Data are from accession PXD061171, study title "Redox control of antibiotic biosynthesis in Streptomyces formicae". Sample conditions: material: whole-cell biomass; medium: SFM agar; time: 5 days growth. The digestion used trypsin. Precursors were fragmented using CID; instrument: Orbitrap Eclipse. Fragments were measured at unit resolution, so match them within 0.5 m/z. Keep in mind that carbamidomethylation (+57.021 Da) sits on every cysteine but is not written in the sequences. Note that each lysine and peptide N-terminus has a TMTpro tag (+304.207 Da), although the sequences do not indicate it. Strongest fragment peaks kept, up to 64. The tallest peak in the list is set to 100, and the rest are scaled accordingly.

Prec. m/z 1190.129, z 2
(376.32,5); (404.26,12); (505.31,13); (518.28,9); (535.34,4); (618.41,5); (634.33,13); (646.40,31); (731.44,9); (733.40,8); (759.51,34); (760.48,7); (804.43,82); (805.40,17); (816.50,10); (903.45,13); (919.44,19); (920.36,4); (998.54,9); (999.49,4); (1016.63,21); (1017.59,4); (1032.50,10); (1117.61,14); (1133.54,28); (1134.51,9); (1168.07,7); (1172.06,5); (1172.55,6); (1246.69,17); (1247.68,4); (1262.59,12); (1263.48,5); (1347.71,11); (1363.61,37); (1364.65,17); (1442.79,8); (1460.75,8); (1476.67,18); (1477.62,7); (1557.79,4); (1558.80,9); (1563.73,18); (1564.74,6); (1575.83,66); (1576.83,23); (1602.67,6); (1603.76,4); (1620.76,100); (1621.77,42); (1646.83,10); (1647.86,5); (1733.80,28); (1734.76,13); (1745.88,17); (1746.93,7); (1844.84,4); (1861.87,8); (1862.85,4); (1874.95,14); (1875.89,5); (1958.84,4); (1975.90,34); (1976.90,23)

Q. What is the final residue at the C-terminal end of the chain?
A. Arginine, written R.

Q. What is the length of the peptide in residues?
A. Residue count: 19.

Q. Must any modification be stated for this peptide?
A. Negative.

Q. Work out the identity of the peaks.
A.
- 376.32: a1
- 404.26: b1
- 505.31: y4
- 518.28: b2
- 618.41: a3
- 634.33: y5
- 646.40: b3
- 731.44: a4
- 733.40: y6
- 759.51: b4
- 760.48: b4 13C
- 804.43: y7
- 805.40: y7 13C
- 816.50: b5
- 903.45: b6
- 919.44: y8
- 920.36: y8 13C
- 998.54: b7-H2O
- 1016.63: b7
- 1017.59: b7 13C
- 1032.50: y9
- 1117.61: b8
- 1133.54: y10
- 1134.51: y10 13C
- 1246.69: b9
- 1247.68: b9 13C
- 1262.59: y11
- 1263.48: y11 13C
- 1347.71: b10
- 1363.61: y12
- 1364.65: y12 13C
- 1442.79: b11-H2O
- 1460.75: b11
- 1476.67: y13
- 1477.62: y13 13C
- 1557.79: b12-H2O
- 1558.80: b12-NH3
- 1563.73: y14
- 1564.74: y14 13C
- 1575.83: b12
- 1576.83: b12 13C
- 1602.67: y15-H2O
- 1620.76: y15
- 1621.77: y15 13C
- 1646.83: b13
- 1647.86: b13 13C
- 1733.80: y16
- 1734.76: y16 13C
- 1745.88: b14
- 1746.93: b14 13C
- 1844.84: y17-NH3
- 1861.87: y17
- 1862.85: y17 13C
- 1874.95: b15
- 1875.89: b15 13C
- 1958.84: y18-NH3
- 1975.90: y18
- 1976.90: y18 13C

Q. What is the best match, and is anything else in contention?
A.
* VNQIGSLTETLDAVEMAQR, 0.99

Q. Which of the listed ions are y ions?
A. y4, y5, y6, y7, y8, y9, y10, y11, y12, y13, y14, y15, y16, y17 and y18.